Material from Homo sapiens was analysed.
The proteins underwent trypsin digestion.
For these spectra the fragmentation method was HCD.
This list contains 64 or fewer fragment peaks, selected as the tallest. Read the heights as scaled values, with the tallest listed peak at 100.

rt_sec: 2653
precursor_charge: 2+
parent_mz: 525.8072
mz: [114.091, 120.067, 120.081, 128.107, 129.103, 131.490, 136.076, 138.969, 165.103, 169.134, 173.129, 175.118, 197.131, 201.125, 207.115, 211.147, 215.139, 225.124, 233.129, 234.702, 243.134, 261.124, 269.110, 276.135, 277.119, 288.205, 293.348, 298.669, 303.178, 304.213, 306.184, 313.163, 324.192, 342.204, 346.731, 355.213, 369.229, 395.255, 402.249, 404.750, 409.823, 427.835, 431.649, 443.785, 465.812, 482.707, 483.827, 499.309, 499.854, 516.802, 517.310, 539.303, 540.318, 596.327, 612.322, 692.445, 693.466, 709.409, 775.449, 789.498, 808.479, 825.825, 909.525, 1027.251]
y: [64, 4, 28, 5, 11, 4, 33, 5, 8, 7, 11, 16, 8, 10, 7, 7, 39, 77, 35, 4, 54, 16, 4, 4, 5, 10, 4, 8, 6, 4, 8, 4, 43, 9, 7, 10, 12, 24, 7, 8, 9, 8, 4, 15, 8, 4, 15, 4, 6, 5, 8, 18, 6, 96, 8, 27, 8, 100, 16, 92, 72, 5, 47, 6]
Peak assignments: 175.118 -> y1, 303.178 -> y2, 402.249 -> y3, 539.303 -> y4, 596.327 -> y5, 298.669 -> y5++, 709.409 -> y6, 355.213 -> y6++, 808.479 -> y7, 404.750 -> y7++, 909.525 -> y8, 243.134 -> b2, 342.204 -> b3, 225.124 -> b2-H2O, 324.192 -> b3-H2O, 114.091 -> a1, 215.139 -> a2, 516.802 -> precursor-H2O++, 173.129 -> TV-CO internal, 201.125 -> TV internal
Sequences that fit: {"[Acetyl]-VTVLGHVQR": "confident"}
Modified residues: acetylation on the N-terminus | Calculated monoisotopic mass: 1049.5982 Da | Error: +1.6 ppm | Share of listed intensity explained: 57% | Observed mass: 1049.600 Da | Order not fixed by the main ion series: none